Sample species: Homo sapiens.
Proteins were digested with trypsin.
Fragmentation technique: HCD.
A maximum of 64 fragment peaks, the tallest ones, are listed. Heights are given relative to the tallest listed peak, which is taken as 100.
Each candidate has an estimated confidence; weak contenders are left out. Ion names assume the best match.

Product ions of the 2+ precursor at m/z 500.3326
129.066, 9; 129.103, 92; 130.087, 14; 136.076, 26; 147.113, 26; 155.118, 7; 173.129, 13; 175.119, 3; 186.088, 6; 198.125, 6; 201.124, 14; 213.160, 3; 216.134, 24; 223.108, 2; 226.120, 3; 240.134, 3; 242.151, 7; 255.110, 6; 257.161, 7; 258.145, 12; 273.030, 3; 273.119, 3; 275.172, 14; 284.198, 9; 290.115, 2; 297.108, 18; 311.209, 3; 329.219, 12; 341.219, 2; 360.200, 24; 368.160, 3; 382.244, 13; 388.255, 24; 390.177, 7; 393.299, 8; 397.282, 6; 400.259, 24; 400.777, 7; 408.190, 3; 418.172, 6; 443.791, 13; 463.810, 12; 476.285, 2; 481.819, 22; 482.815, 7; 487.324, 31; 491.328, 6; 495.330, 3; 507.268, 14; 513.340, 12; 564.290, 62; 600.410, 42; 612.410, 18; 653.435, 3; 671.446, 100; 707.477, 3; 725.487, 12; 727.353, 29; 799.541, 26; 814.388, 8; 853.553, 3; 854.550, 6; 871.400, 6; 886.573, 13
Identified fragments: 147.113 is y1, 275.172 is y2, 388.255 is y3, 487.324 is y4, 600.410 is y5, 671.446 is y6, 799.541 is y7, 886.573 is y8, 443.791 is y8++, 201.124 is b2, 329.219 is b3, 400.259 is b4, 513.340 is b5, 612.410 is b6, 725.487 is b7, 853.553 is b8, 129.103 is y1-H2O, 130.087 is y1-NH3, 257.161 is y2-H2O, 258.145 is y2-NH3, 311.209 is b3-H2O, 382.244 is b4-H2O, 495.330 is b5-H2O, 707.477 is b7-H2O, 173.129 is a2, 491.328 is precursor-H2O++, 198.125 is int. SK-H2O, 213.160 is int. IV, 216.134 is int. SK, 242.151 is int. LQ, 284.198 is int. AIV, 341.219 is int. VLQ, 397.282 is int. AIVL
Peptide call: LSKAIVLQK (almost certain, 99%)
Modifications: none; Bonds covered: 8 of 8; Organism: Homo sapiens; Order not fixed by the main ion series: none